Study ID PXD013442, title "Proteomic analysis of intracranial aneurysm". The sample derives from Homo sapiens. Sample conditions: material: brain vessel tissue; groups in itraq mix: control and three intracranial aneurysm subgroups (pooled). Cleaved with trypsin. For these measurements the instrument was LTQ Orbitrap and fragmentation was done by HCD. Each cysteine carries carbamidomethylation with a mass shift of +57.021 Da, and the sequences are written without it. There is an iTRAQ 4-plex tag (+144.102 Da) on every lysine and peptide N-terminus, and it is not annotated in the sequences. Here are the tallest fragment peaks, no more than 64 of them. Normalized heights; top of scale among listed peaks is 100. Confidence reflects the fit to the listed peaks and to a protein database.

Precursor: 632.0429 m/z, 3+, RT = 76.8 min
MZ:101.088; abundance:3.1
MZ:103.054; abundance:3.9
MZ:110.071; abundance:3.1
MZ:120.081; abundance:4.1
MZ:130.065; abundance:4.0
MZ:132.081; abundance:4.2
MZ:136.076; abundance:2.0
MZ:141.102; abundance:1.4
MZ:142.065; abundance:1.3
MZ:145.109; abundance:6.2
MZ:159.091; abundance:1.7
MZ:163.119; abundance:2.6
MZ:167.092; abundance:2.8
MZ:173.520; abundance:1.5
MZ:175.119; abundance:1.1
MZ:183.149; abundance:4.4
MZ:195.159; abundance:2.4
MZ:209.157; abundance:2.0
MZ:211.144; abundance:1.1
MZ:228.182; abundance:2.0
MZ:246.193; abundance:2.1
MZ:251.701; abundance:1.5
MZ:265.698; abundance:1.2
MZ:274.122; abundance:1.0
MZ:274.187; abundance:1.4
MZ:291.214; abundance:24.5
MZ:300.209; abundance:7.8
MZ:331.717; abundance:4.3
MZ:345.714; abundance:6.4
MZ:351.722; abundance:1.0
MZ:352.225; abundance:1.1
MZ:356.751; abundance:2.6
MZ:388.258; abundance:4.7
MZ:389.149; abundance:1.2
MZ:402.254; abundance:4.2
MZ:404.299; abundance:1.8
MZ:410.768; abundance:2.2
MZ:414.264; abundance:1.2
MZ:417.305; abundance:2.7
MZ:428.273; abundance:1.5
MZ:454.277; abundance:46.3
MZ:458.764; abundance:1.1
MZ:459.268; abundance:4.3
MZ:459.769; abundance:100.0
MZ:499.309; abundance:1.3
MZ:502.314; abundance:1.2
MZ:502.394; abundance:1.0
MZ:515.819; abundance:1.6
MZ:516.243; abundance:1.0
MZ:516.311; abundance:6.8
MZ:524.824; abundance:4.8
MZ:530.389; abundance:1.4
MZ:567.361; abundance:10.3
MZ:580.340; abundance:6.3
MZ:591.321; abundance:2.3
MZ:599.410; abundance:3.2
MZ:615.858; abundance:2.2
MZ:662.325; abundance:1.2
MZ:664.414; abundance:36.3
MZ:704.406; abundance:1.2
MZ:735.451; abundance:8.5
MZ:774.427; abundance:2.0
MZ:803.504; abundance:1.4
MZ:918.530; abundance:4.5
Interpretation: KICLDLQAPLYK
Est. probability: 0.99
Modifications: only the fixed ones | Formula: C79[13C]9H148N19[15N]3O21S | Backbone bonds with an ion: 11 of 11 | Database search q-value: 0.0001 | Species: Homo sapiens | Measured neutral mass: 1893.107 Da
Fragment ions: 136.08 (imm Y) | 145.11 (intact tag) | 183.15 (internal-PL-28) | 209.16 (b1^2+) | 211.14 (internal-PL) | 265.70 (b2^2+) | 274.12 (internal-IC) | 274.19 (y1-17) | 291.21 (y1) | 345.71 (b3^2+) | 389.15 (internal-CLD) | 402.25 (b4^2+) | 417.31 (b1) | 454.28 (y2) | 459.77 (b5^2+) | 502.39 (a2) | 516.31 (b6^2+) | 530.39 (b2) | 567.36 (y3) | 580.34 (b7^2+) | 615.86 (b8^2+) | 664.41 (y4) | 735.45 (y5) | 803.50 (b4) | 918.53 (b5)